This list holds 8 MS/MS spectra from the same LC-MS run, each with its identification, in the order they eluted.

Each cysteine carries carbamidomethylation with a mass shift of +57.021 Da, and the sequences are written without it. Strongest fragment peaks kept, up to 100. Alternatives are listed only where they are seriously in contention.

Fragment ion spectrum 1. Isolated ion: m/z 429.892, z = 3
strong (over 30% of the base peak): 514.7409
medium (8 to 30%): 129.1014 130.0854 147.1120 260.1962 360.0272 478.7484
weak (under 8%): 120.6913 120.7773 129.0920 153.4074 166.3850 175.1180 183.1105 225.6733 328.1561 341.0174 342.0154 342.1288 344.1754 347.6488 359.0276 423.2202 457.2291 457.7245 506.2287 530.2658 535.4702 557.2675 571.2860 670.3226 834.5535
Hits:
- RAESSRPEDIK: 90%
Protein: Protein FAM13A (FAM13A, O94988)
Position in protein: 784-794
Species: Homo sapiens
Neutral mass: 1286.654 Da
Residues the ladder does not order: R1-R6, P7-E8
Marked peaks:
  129.1014 y1-H2O
  130.0854 y1-NH3
  147.1120 y1
  260.1962 y2
  342.1288 int PED
  344.1754 b6 2+
  457.2291 b8 2+
  457.7245 y8-NH3 2+
  506.2287 b9-NH3 2+
  514.7409 b9 2+
  571.2860 b10 2+
  670.3226 b6-NH3

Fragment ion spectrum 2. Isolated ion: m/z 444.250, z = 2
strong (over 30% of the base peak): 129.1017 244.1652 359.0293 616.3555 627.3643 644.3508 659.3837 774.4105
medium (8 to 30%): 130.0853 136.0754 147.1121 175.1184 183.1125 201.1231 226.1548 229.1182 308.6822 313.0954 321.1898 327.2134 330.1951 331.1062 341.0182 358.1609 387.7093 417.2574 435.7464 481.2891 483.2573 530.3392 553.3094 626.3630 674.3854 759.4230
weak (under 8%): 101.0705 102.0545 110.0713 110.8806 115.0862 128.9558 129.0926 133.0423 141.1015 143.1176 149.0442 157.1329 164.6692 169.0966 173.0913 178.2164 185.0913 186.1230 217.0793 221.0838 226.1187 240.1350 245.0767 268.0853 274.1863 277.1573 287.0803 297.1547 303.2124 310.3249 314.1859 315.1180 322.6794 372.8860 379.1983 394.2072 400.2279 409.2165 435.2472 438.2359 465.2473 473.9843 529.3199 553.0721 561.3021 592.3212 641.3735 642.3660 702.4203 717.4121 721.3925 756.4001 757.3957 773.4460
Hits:
- LDELNKR: 99%
Protein: Autotaxin (ENPP2, Q13822)
Position in protein: 579-585
Species: Homo sapiens
Neutral mass: 886.485 Da
Residues the ladder does not order: none
Marked peaks:
  102.0545 immonium E
  175.1184 y1
  201.1231 a2
  229.1182 b2
  303.2124 y2
  321.1898 y5-H2O 2+
  330.1951 y5 2+
  358.1609 b3
  379.1983 y6-NH3 2+
  387.7093 y6 2+
  400.2279 y3-NH3
  417.2574 y3
  435.2472 parent-H2O 2+
  530.3392 y4
  641.3735 y5-H2O
  659.3837 y5
  756.4001 y6-H2O
  774.4105 y6
Probably co-isolated: AVRPGYPK, charge 2, m/z 444.26; its peaks: y1 147.1121, y2 244.1652, b3 327.2134, b5 481.2891, y5 561.3021, b6 644.3508

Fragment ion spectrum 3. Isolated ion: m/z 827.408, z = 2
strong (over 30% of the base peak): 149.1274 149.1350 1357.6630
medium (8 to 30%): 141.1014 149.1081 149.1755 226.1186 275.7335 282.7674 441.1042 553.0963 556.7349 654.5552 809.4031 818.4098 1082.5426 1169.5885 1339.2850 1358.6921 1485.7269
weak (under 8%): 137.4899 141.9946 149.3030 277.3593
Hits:
- APQSTSTTTLASTMTR: 90%
Protein: Low-density lipoprotein receptor-related protein 8 (LRP8, Q14114)
Position in protein: 737-752
Species: Homo sapiens
Neutral mass: 1652.801 Da
Residues the ladder does not order: A1-P2, S4-T5, T7-R16
Marked peaks:
  141.1014 a2
  818.4098 parent-H2O 2+
  1082.5426 y10
  1169.5885 y11
  1357.6630 y13
  1485.7269 y14

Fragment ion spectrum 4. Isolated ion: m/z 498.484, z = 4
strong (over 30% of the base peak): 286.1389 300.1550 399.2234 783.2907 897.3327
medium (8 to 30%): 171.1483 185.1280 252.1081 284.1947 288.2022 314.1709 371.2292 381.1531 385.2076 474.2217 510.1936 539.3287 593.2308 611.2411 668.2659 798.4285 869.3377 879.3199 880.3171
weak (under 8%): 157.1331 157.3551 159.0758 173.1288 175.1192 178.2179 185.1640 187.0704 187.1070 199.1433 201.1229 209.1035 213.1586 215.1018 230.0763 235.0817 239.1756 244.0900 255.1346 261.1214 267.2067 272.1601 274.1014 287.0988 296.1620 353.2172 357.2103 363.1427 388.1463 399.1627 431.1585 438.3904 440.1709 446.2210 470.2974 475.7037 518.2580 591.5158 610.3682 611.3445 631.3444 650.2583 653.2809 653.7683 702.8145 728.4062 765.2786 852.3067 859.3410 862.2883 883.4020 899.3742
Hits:
- AHQHLVDFDCHLDDIR: 90%
Protein: ER membrane protein complex subunit 9 (EMC9, Q9Y3B6)
Position in protein: 168-183
Species: Homo sapiens
Neutral mass: 1989.907 Da
Residues the ladder does not order: A1-H2, Q3-H4, D7-H11
Marked peaks:
  175.1192 y1
  209.1035 b2
  288.2022 y2
  474.2217 b4
  518.2580 y4
  631.3444 y5
  653.2809 y10 2+
  702.8145 y11 2+
  883.4020 y14-NH3 2+

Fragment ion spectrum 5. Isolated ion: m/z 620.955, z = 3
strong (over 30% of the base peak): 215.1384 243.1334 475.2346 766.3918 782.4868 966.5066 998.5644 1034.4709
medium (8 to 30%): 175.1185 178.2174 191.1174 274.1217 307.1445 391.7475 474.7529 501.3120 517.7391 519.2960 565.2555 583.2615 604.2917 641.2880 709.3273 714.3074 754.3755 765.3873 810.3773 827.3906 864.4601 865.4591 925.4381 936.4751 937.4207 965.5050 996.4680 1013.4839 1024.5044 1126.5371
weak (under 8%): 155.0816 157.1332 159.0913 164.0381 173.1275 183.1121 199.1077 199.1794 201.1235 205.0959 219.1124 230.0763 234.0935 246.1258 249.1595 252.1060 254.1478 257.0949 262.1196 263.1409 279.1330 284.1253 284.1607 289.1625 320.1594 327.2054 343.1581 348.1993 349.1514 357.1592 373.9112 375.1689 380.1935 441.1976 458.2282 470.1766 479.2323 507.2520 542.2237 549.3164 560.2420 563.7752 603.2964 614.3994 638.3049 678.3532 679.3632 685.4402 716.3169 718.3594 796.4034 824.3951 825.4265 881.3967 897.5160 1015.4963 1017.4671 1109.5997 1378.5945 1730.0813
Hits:
- GGHMSLMLPGYNQPACK: 99%
Protein: WD repeat-containing protein 7 (WDR7, Q9Y4E6)
Position in protein: 841-857
Species: Homo sapiens
Neutral mass: 1859.843 Da
Residues the ladder does not order: G1-H3, M4-S5, G10-N12, P14-A15, C16-K17
Marked peaks:
  252.1060 b3
  307.1445 y2
  470.1766 b5
  475.2346 y4
  517.7391 y9 2+
  565.2555 b6-H2O
  583.2615 b6
  603.2964 y5
  714.3074 b7
  827.3906 b8
  937.4207 y8
  1034.4709 y9
Probably co-isolated: LETDPAIVINR, charge 2, m/z 620.85; its peaks: y1 175.1185, b2 243.1334, y2 289.1625, y4 501.3120, y5 614.3994, y6 685.4402, y7 782.4868, y8 897.5160, y9 998.5644

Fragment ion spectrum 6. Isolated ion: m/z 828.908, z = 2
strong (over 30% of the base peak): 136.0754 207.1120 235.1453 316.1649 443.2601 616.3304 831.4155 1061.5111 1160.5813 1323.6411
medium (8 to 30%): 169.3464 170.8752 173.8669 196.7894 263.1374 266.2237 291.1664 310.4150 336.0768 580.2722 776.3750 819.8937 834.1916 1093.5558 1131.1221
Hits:
- FSVYVTESQPDLSGK: 90%
Protein: Translation initiation factor eIF2B subunit alpha (EIF2B1, Q14232)
Position in protein: 148-162
Species: Homo sapiens
Neutral mass: 1655.801 Da
Residues the ladder does not order: F1-V3, T6-E7, S8-Q9, P10-L12, S13-K15
Marked peaks:
  136.0754 immonium Y
  207.1120 a2
  235.1453 int VY-CO
  263.1374 int VY
  291.1664 y3
  316.1649 b3-H2O
  616.3304 y6
  831.4155 y8
  1061.5111 y10
  1160.5813 y11
  1323.6411 y12

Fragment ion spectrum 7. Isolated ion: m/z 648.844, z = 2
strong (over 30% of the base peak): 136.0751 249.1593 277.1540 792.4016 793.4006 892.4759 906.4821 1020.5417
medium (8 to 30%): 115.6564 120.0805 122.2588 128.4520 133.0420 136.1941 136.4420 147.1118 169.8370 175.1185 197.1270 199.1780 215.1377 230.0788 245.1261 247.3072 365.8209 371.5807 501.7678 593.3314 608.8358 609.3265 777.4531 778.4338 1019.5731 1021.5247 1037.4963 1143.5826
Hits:
- YLQDALGEFIK: 99%
Protein: Disabled homolog 2-interacting protein (DAB2IP, Q5VWQ8)
Position in protein: 433-443
Species: Homo sapiens
Neutral mass: 1295.673 Da
Residues the ladder does not order: Y1-L2, A5-L6, G7-F9
Marked peaks:
  120.0805 immonium F
  136.0751 immonium Y
  147.1118 y1
  249.1593 a2
  277.1540 b2
  501.7678 y9-H2O 2+
  593.3314 y5
  777.4531 y7
  892.4759 y8
  1020.5417 y9
  1037.4963 b9

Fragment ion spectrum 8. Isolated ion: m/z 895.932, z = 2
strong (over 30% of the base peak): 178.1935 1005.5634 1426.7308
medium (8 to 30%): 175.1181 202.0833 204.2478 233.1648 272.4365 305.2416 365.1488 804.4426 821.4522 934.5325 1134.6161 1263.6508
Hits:
- NSYYEEALELAAYVR: 99%
Protein: Conserved oligomeric Golgi complex subunit 8 (COG8, Q96MW5)
Position in protein: 168-182
Species: Homo sapiens
Neutral mass: 1789.849 Da
Residues the ladder does not order: N1-S2, E9-V14
Marked peaks:
  175.1181 y1
  202.0833 b2
  365.1488 b3
  821.4522 y7
  934.5325 y8
  1005.5634 y9
  1134.6161 y10
  1263.6508 y11
  1426.7308 y12

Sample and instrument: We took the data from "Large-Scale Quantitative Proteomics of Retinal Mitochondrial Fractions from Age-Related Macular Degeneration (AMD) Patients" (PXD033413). Source species: Homo sapiens. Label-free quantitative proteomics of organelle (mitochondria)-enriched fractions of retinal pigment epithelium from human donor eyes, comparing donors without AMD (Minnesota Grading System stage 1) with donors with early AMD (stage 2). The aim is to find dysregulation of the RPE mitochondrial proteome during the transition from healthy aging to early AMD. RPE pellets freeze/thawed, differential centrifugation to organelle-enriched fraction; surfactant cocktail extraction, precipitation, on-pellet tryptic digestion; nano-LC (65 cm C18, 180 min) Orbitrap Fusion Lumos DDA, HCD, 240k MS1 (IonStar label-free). The sample: material: retinal pigment epithelium, organelle-enriched fraction; clinical group: no AMD (Minnesota Grading System stage 1). The digesting enzyme was trypsin. Spectra were acquired on Orbitrap Fusion Lumos.